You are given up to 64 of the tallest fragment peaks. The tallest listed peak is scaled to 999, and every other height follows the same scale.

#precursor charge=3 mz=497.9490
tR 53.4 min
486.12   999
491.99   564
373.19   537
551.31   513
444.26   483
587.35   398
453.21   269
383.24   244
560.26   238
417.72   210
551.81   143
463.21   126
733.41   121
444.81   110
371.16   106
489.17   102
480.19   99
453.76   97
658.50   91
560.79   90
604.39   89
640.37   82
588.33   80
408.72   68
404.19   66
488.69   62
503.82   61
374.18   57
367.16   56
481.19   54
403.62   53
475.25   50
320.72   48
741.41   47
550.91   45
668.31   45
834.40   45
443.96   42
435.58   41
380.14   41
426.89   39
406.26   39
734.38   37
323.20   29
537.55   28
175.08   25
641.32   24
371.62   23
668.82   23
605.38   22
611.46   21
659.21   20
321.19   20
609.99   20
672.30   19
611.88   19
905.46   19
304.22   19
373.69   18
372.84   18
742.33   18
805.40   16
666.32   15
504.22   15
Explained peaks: y1 +R (175.08), y3 +PT (373.19), y4 +L (486.12), y5 +T (587.35), y6 +A (658.50), y7²⁺ +T (380.14), y8²⁺ +E (444.81), b1 +[TMTpro]-V (404.19), b2 +A (475.25), b3 +E (604.39), b4 +E (733.41), b5 +T (834.40), b5²⁺ (417.72), b6 +A (905.46), b6²⁺ (453.21), b7²⁺ +T (503.82), b8²⁺ +L (560.26), y6-H2O (640.37), y7-H2O (741.41), b5-H2O²⁺ (408.72), b6-H2O²⁺ (444.26), b8-H2O²⁺ (551.31), precursor-H2O³⁺ (491.99), y5 isotope (588.33), b3 isotope (605.38), b4 isotope (734.38), y7-H2O isotope (742.33)
Proposed sequence: [TMTpro]-VAEETATLPTR - 0.99
Elemental formula: C58[13C]7H111N15[15N]2O22; Calculated monoisotopic mass: 1490.8265 Da; Precursor mass error: -0.9 ppm; Explained intensity: 73%; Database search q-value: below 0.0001; Taxon: Streptomyces formicae

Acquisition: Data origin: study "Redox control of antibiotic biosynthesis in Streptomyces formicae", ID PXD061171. The sample comes from Streptomyces formicae. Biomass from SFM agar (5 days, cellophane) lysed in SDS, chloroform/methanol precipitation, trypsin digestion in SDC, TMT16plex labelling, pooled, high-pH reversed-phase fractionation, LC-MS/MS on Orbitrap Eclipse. The sample: material: whole-cell biomass; medium: SFM agar; time: 5 days growth. Digestion of the proteins employed trypsin. The spectra come from Orbitrap Eclipse, and fragmentation was by CID. Fragments were measured at unit resolution, so match them within 0.5 m/z.